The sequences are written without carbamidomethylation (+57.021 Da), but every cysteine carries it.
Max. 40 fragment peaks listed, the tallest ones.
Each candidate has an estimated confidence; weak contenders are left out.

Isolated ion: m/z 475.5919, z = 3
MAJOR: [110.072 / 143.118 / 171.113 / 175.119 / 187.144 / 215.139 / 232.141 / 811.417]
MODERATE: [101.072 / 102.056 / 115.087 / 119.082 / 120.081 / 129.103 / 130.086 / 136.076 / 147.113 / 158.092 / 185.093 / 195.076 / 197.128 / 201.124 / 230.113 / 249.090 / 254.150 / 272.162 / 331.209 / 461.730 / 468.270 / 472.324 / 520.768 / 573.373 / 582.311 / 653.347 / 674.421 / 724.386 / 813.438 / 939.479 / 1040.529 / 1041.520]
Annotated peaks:
143.118 → a2
187.144 → internal TL-CO
811.417 → y8
171.113 → b2
110.072 → Imm-H
175.119 → y1
215.139 → internal TL
232.141 → y2
230.113 → internal TQ
101.072 → Imm-Q
653.347 → y6
724.386 → y7
1040.529 → y10
254.150 → b3-H2O
468.270 → y4
331.209 → y3
582.311 → y5
939.479 → y9
461.730 → y9-NH3^2+
272.162 → b3
520.768 → y10^2+
197.128 → internal TL-H2O
201.124 → internal VT
158.092 → y1-NH3
Peptide call: AVTLTQSAANHVGR (0.99)
Chemical formula: C59H101N21O20; Calculated mass: 1423.7532 Da; Mass error: +0.5 ppm; Intensity explained: 78%; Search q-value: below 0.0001; Protein: Iron-binding protein IscA (iscA, A0ABR4R9D8); Position in protein: 2-15; Measured neutral mass: 1423.754 Da

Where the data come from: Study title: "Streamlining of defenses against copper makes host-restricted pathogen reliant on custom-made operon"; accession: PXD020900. Organism of origin: Bordetella bronchiseptica. Conditions of this sample: material: cells; medium: Stainer-Scholte medium. Proteolysis was carried out with trypsin. Instrument used: Q Exactive.